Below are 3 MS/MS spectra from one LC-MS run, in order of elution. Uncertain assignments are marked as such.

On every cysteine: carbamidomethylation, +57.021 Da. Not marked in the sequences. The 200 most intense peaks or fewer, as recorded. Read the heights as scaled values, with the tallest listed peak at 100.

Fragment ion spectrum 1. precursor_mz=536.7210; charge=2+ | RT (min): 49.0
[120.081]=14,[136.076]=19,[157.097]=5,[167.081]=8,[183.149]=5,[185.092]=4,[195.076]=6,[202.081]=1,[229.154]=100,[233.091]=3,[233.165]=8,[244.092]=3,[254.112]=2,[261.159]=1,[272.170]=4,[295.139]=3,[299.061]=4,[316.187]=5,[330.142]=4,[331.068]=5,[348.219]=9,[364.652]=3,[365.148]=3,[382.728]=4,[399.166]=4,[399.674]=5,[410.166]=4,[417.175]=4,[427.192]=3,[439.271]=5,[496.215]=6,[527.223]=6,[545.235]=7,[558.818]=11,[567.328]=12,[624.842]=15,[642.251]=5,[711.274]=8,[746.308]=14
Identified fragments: 136.076 [imm. Y], 157.097 [internal PS-CO], 167.081 [internal PS-H2O], 185.092 [internal PS], 202.081 [internal NS], 229.154 [y2], 233.091 [b2-H3PO4], 316.187 [y3], 330.142 [b3-H3PO4], 331.068 [b2], 417.175 [b4-H3PO4], 427.192 [internal PSQN], 545.235 [b5-H3PO4], 746.308 [b7-H3PO4]
Possible sequences:
  YS[+79.9663]PSQNSPI, probability 25%
  something unlisted, probability 75%

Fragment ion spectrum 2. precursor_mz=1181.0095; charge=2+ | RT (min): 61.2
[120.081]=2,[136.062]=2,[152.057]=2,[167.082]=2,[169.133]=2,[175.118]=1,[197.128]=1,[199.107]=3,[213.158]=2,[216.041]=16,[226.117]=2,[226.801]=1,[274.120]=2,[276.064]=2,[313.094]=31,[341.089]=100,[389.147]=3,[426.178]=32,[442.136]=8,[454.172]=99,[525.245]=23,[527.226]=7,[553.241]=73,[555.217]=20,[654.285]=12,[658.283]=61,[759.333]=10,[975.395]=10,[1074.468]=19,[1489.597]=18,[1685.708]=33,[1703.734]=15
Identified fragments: 120.081 [imm. F], 216.041 [imm. Y(ph)], 274.120 [b2], 389.147 [b3], 442.136 [internal TPY[+79.9663]], 454.172 [internal PY[+79.9663]L], 553.241 [internal PY[+79.9663]LV], 555.217 [internal ITPY[+79.9663]], 658.283 [y5], 759.333 [y6], 975.395 [b9], 1074.468 [b10], 1489.597 [b14], 1685.708 [b16-H2O], 1703.734 [b16]
Possible sequences:
  LCDFGSASHVADNDITPY[+79.9663]LVS, probability 85%
  something unlisted, probability 15%
Matched intensity: 63%; Backbone bonds with an ion: 7 of 20; Source protein: Serine/threonine-protein kinase PRP4 homolog (PRP4K, Q13523); Protein positions: 832-852; Order not shown by the fragments: L1-C2, F4-H9, A11-D14, P17-S21

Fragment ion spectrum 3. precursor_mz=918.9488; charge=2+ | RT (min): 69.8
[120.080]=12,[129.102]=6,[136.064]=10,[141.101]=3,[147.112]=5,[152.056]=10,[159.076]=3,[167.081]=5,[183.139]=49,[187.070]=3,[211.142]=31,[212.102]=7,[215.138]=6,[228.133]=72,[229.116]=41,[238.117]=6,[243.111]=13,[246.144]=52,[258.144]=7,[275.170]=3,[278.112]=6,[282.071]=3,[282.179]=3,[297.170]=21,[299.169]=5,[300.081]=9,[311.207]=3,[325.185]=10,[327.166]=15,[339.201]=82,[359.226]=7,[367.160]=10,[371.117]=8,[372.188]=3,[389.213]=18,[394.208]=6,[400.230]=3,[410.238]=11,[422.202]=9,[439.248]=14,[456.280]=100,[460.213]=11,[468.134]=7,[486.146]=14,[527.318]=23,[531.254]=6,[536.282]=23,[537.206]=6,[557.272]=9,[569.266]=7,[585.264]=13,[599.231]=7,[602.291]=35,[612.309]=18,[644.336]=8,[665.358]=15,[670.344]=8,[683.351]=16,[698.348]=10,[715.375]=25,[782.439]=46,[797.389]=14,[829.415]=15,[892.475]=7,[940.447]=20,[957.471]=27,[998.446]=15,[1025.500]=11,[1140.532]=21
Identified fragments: 212.102 [b3-H3PO4], 228.133 [y2-H2O], 229.116 [y2-NH3], 246.144 [y2], 282.179 [internal APL], 325.185 [b4-H3PO4], 327.166 [internal PSAA], 339.201 [internal PLQ], 359.226 [y3], 410.238 [internal APLQ], 456.280 [y4], 527.318 [y5], 537.206 [b5], 602.291 [b6-H3PO4], 715.375 [b7-H3PO4], 782.439 [y8], 829.415 [b8-H3PO4], 957.471 [b9-H3PO4]
Possible sequences:
  AAS[+79.9663]LNYLNQPSAAPLQV, probability 99%
Matched intensity: 51%; Backbone bonds with an ion: 6 of 16; Source protein: Kinesin light chain 4 (KLC4, Q9NSK0); Protein positions: 588-604; Order not shown by the fragments: A1-N5, Y6-Q9, P10-A12, Q16-V17

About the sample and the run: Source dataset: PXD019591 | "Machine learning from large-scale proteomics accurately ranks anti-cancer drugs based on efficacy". Taxon: Homo sapiens. The proteins underwent trypsin digestion. Which instrument? Q Exactive Plus.